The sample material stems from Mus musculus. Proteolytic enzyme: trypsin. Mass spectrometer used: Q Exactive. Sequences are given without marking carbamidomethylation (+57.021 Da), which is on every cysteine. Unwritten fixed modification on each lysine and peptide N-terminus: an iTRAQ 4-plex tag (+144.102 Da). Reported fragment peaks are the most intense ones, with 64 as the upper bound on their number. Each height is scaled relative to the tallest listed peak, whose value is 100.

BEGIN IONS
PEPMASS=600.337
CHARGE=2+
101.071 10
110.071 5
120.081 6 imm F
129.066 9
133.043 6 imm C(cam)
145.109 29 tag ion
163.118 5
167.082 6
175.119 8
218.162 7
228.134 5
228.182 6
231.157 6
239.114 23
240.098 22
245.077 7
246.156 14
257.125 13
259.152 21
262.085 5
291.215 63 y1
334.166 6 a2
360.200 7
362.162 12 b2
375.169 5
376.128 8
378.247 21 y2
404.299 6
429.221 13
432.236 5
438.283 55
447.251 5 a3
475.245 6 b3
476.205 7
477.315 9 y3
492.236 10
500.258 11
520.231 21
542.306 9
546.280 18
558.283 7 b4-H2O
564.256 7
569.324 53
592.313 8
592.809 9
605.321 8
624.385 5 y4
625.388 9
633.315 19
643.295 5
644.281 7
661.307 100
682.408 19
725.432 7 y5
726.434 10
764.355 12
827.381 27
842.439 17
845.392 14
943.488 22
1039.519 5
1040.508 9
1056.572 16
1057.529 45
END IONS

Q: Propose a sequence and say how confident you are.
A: GCLTFVSK (confidence 99%)

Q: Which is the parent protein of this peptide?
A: Actin-related protein 2/3 complex subunit 1A (Arpc1a, Q9R0Q6), residues 278 to 285.

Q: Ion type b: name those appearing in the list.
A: b2 and b3.

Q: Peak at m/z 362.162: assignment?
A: The ion observed at m/z 362.162 is b2. It represents the first 2 residues (GC), charge 1+.